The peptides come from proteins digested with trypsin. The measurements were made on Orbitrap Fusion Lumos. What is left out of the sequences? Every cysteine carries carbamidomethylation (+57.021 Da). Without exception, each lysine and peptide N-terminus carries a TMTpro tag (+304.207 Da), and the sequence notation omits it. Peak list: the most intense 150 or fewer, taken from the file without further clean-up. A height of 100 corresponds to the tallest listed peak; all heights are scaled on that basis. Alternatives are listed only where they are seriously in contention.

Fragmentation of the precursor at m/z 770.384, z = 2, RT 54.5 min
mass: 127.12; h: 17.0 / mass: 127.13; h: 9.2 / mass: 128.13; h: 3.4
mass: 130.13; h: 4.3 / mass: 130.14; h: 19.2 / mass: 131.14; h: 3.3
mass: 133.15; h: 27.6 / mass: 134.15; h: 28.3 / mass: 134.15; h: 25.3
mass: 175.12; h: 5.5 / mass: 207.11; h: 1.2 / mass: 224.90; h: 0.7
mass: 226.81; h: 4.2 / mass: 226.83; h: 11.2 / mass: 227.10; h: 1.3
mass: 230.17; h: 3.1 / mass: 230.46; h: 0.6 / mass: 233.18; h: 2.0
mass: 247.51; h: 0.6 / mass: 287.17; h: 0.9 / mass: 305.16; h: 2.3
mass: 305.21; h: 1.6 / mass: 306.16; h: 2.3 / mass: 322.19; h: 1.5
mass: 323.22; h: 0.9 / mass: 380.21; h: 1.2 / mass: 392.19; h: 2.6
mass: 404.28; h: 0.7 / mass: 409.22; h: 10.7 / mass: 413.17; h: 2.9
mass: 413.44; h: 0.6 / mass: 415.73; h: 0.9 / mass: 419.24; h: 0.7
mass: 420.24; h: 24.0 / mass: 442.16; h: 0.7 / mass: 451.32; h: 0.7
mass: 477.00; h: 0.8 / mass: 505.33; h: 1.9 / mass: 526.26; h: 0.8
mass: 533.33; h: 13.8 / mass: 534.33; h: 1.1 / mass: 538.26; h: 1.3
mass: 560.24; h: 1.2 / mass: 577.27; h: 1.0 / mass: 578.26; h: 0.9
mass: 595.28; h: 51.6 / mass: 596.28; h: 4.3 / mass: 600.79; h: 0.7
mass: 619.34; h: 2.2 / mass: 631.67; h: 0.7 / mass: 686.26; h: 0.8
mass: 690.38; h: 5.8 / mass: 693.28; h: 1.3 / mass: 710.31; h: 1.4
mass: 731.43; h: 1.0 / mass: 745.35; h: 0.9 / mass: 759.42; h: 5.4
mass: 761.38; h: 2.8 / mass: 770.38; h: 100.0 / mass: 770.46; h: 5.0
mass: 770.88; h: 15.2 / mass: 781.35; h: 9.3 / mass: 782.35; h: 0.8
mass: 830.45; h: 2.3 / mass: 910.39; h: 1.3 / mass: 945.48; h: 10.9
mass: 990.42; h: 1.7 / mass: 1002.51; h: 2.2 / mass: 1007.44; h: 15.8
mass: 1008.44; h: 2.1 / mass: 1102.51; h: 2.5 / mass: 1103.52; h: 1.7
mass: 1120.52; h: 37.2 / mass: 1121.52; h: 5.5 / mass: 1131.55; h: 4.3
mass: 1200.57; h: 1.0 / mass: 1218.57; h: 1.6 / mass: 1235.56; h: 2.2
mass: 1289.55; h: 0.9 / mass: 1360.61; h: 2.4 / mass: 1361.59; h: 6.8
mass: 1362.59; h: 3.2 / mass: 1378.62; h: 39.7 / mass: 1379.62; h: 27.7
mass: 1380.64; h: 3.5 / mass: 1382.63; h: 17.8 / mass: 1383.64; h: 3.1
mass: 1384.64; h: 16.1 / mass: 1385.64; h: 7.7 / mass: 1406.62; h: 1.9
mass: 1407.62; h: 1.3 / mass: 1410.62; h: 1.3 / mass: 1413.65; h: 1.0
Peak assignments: 175.12 (y1) | 322.19 (y2) | 409.22 (y3) | 538.26 (y4) | 595.28 (y5) | 710.31 (y6) | 781.35 (y7) | 910.39 (y8) | 1007.44 (y9) | 1120.52 (y10) | 420.24 (b1) | 533.33 (b2) | 759.42 (b4) | 830.45 (b5) | 945.48 (b6) | 1002.51 (b7) | 1131.55 (b8) | 1218.57 (b9) | 305.16 (y2-NH3) | 392.19 (y3-NH3) | 577.27 (y5-H2O) | 578.26 (y5-NH3) | 693.28 (y6-NH3) | 990.42 (y9-NH3) | 1102.51 (y10-H2O) | 1200.57 (b9-H2O) | 505.33 (a2) | 761.38 (prec-H2O^2) | 770.38 (prec^2) | 227.10 (internal-PE) | 413.17 (internal-PEAD) | 305.21 (whole tag) | 127.12 (tag reporter) | 127.13 (tag reporter) | 128.13 (tag reporter) | 130.13 (tag reporter) | 130.14 (tag reporter) | 131.14 (tag reporter) | 133.15 (tag reporter) | 134.15 (tag reporter) | 134.15 (tag reporter) | 534.33 (b2 iso1) | 596.28 (y5 iso1) | 770.88 (prec^2 iso1) | 782.35 (y7 iso1) | 1008.44 (y9 iso1) | 1103.52 (y10-H2O iso1) | 1121.52 (y10 iso1)
Rank 1: DLPEADGESFR (near certain, 99%)
Molecular formula: C60[13C]7H103N15[15N]2O24
Theoretical neutral mass: 1538.7537 Da
Matched intensity: 72%
Bonds covered: 10 of 10
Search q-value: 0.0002
Observed mass: 1538.753 Da